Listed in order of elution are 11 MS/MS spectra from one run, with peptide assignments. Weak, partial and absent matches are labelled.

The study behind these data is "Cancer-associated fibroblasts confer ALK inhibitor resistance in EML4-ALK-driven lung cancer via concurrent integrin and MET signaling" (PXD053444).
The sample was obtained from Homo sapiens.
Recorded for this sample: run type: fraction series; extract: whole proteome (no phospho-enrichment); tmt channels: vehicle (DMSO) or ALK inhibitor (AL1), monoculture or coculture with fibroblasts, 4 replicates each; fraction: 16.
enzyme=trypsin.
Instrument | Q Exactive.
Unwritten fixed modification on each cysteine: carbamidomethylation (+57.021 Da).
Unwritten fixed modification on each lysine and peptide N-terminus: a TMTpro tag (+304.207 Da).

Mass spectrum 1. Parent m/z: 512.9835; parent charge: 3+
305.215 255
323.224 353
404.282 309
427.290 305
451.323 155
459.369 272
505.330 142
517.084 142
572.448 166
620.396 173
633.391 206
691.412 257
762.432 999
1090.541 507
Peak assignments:
762.432,b4+
404.282,b1+
305.215,cleaved tag
633.391,b3+
451.323,y1+
505.330,b2+
Peptide call: VTQEPRAK (highly likely, 85%)
Explained intensity: 49%
Protein's organism: Homo sapiens
Neutral mass: 1535.929 Da

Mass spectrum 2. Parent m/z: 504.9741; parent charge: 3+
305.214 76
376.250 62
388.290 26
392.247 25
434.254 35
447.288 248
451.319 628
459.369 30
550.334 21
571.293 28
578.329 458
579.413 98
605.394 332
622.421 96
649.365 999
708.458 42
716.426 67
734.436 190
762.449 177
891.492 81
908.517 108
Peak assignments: nothing assigned
Peptide call: no reliable match
Neutral mass: 1511.900 Da

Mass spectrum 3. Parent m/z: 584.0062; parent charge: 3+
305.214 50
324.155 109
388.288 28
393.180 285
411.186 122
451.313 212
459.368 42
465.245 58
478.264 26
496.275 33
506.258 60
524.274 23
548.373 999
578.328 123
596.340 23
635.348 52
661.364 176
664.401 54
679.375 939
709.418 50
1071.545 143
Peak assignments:
548.373,y2+
679.375,b3+
451.313,y1+
661.364,b3-H2O+
1071.545,b7-H2O+
578.328,b2+
411.186,PPES internal
324.155,PPE internal
465.245,b1+
305.214,cleaved tag
524.274,PPESI internal
Peptide call: CLTPPESIPK (more likely than not, 80%)
Neutral mass: 1748.997 Da

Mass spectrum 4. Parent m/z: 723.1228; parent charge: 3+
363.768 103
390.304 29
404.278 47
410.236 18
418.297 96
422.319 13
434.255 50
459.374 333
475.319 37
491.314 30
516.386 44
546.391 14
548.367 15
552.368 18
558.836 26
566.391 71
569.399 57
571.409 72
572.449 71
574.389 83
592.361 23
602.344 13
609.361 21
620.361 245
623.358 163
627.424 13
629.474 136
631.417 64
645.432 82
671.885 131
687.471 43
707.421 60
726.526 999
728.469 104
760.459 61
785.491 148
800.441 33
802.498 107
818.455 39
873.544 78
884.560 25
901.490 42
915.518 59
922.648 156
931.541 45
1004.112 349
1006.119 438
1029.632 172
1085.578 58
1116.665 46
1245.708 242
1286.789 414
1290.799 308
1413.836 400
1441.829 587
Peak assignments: nothing assigned
Peptide call: unidentified
Neutral mass: 2166.347 Da

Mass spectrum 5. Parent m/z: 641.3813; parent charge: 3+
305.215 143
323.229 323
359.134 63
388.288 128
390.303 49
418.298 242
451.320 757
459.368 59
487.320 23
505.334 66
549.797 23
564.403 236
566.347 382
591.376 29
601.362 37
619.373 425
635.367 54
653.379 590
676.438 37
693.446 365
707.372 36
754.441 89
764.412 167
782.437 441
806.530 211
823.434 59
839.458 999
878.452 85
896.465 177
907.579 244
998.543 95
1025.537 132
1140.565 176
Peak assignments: nothing assigned
Peptide call: unknown
Neutral mass: 1921.122 Da

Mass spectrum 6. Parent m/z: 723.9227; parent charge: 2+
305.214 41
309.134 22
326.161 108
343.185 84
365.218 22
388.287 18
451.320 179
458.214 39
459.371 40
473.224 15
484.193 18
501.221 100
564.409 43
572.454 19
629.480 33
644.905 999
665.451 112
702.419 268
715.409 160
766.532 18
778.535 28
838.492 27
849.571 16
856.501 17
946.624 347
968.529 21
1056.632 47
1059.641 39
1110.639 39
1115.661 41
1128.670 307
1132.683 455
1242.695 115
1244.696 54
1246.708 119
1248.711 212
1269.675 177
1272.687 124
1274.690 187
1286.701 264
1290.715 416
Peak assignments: nothing assigned
Peptide call: no confident match
Neutral mass: 1445.831 Da

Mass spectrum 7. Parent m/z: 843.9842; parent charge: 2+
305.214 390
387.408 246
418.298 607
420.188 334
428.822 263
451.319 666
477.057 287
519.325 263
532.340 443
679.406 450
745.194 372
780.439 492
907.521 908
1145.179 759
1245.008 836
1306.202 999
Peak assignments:
907.521,b5+
451.319,y1+
418.298,b1+
780.439,y4+
679.406,b3+
532.340,b2+
305.214,cleaved tag
Peptide call: LNFLDEAEK (more likely than not, 80%)
Neutral mass: 1685.954 Da

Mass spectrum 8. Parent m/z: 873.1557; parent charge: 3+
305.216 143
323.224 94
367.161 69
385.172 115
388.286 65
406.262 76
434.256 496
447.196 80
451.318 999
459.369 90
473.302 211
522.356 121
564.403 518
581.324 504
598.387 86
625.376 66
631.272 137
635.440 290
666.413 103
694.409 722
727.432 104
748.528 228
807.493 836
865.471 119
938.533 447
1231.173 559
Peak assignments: nothing assigned
Peptide call: not identified
Neutral mass: 2616.445 Da

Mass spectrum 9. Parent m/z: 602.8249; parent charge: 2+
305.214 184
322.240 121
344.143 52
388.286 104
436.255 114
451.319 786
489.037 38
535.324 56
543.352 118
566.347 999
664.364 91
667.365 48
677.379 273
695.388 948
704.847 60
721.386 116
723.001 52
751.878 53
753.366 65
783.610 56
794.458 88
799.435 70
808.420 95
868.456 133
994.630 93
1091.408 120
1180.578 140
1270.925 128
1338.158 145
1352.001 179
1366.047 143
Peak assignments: nothing assigned
Peptide call: no confident match
Neutral mass: 1203.635 Da

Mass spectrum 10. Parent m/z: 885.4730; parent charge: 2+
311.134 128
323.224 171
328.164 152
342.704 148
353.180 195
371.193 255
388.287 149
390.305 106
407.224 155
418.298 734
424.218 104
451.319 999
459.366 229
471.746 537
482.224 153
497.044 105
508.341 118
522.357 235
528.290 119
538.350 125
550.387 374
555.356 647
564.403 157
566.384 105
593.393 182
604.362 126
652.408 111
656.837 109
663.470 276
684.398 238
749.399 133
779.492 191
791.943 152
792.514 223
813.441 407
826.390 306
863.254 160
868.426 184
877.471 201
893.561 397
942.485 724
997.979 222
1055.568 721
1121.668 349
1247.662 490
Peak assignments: nothing assigned
Peptide call: no peptide assigned
Neutral mass: 1768.931 Da

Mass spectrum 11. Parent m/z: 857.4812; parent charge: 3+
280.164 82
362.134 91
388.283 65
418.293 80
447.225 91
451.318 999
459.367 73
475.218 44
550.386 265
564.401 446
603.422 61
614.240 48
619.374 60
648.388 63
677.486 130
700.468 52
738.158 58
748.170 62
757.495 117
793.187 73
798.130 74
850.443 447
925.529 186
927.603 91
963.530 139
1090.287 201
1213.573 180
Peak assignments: nothing assigned
Peptide call: no peptide assigned
Neutral mass: 2569.422 Da